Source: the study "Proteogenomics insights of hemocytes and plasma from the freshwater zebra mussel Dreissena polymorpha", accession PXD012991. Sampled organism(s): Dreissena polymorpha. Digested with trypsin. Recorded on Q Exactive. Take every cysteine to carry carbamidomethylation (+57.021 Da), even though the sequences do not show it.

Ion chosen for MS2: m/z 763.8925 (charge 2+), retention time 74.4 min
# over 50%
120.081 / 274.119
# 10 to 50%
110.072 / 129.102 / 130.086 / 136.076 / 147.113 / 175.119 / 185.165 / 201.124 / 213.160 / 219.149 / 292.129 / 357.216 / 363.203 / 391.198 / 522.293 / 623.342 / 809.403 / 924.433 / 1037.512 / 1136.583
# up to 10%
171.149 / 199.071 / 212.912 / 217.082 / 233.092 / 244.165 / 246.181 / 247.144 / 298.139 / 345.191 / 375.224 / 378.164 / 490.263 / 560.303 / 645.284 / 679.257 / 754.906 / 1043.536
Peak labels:
  120.081 Imm-F
  274.119 b3-H2O
  1037.512 y9
  292.129 b3
  129.102 y1-H2O
  391.198 b4
  1136.583 y10
  924.433 y8
  809.403 y7
  363.203 a4
  147.113 y1
  219.149 int FV-CO
  623.342 y5
  213.160 int VL
  130.086 y1-NH3
  522.293 y4
  185.165 int VL-CO
  357.216 y3-H2O
  246.181 y2
  247.144 int FV
  378.164 int ETF
  375.224 y3
  490.263 b5
Sequences that fit:
* GSFVVLDGETFEVK, confident, 99%
Mods: none
Formula: C70H107N15O23
Calculated mass: 1525.7664 Da
Error: +2.6 ppm
Share of listed intensity explained: 76%
Backbone bonds with an ion: 10 of 13
Observed mass: 1525.770 Da